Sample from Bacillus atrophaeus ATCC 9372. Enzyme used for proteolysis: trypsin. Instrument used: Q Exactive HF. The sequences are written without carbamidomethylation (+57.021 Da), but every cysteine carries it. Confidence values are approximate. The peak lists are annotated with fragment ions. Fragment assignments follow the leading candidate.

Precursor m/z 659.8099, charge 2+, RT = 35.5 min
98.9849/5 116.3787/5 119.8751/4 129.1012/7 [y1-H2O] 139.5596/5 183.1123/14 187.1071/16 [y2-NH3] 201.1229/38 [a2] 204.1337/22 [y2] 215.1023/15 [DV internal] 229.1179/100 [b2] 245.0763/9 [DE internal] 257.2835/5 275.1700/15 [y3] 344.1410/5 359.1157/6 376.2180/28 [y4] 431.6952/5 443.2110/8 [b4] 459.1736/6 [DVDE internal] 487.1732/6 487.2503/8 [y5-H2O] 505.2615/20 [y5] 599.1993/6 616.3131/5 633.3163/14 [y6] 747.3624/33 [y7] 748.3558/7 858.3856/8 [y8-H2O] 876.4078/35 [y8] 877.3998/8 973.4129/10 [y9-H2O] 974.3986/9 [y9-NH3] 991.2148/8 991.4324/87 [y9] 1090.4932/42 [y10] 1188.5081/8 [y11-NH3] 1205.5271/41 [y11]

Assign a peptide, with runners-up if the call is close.
1) IDVDENQETAGK [0.99]

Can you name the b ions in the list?
b2 and b4.

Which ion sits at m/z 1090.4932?
The peak at m/z 1090.4932 belongs to y10, i.e. the last 10 residues (VDENQETAGK), charge 1+.